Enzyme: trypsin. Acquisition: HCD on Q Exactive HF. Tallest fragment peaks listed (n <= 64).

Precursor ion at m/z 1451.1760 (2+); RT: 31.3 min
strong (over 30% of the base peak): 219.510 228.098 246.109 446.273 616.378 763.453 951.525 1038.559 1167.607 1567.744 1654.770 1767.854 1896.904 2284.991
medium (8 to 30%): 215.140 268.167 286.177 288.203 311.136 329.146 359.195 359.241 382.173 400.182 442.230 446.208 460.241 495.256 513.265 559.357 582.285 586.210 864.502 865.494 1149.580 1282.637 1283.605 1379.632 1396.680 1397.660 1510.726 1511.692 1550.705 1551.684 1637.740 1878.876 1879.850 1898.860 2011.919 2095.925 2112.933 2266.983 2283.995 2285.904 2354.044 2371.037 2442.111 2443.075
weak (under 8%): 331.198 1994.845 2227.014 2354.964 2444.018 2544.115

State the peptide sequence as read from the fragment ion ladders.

Since the precursor at m/z 1451.1760 has charge 2+, its neutral mass is 2900.337 Da.

y ladder (C-terminus first), start = water + proton (19.018):
y2 288.203: +269.185 = a gap that may be L/I + R (this step gives no order)
y3 359.241: +71.038 = A
y4 446.273: +87.032 = S
y5 559.357: +113.084 = L/I
y6 616.378: +57.021 = G
y7 763.453: +147.075 = F
y8 864.502: +101.049 = T
y9 951.525: +87.023 = S
y10 1038.559: +87.034 = S
y11 1167.607: +129.048 = E
y12 1282.637: +115.030 = D
y13 1396.680: +114.043 = N
y14 1510.726: +114.046 = N
y15 1567.744: +57.018 = G
y16 1654.770: +87.026 = S
y17 1767.854: +113.084 = L/I
y18 1896.904: +129.050 = E
y19 2011.919: +115.015 = D
y21 2227.014: +215.095 = a gap that may be N + T, or Q + S (this step gives no order)
y 2442.111: +215.097 = a gap that may be N + T, or Q + S (this step gives no order)
Between the last y ion and the whole peptide (MH+): 459.23 = unidentified residues

b ions: N-terminus first, starting mass one proton (1.007):
b 246.109: +245.102 = a gap that may be M + N (this step gives no order)
b 359.195: +113.086 = L/I
b 460.241: +101.046 = T

That gives <245.102>LT<215.097><215.095>DELSGNNDESSTFGLSA<269.185>; these steps do not settle the rest. Each L may be isoleucine.

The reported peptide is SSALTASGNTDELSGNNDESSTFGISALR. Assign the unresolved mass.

The gap of 245.102 is SSA, calculated 245.101.
The gap of 215.097 is ASG, calculated 215.091.
The gap of 215.095 is NT, calculated 215.091.
The gap of 269.185 is LR, calculated 269.185.
Peptide mass: 2900.327 Da (calculated).

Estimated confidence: 99%
Marked peaks:
215.140 → int(LT)
228.098 → b3-H2O
246.109 → b3
268.167 → int(ALT-H2O)
286.177 → int(ALT)
288.203 → y2
331.198 → a4
359.195 → b4
359.241 → y3
442.230 → b5-H2O
446.273 → y4
460.241 → b5
513.265 → b6-H2O
559.357 → y5
616.378 → y6
763.453 → y7
864.502 → y8
951.525 → y9
1038.559 → y10
1149.580 → y11-H2O
1167.607 → y11
1282.637 → y12
1379.632 → y13-NH3
1396.680 → y13
1510.726 → y14
1550.705 → y15-NH3
1567.744 → y15
1637.740 → y16-NH3
1654.770 → y16
1767.854 → y17
1878.876 → y18-H2O
1879.850 → y18-NH3
1896.904 → y18
2011.919 → y19
2095.925 → y20-NH3
2227.014 → y21
2266.983 → y22-NH3
2354.044 → y23-NH3
2371.037 → y23
2442.111 → y24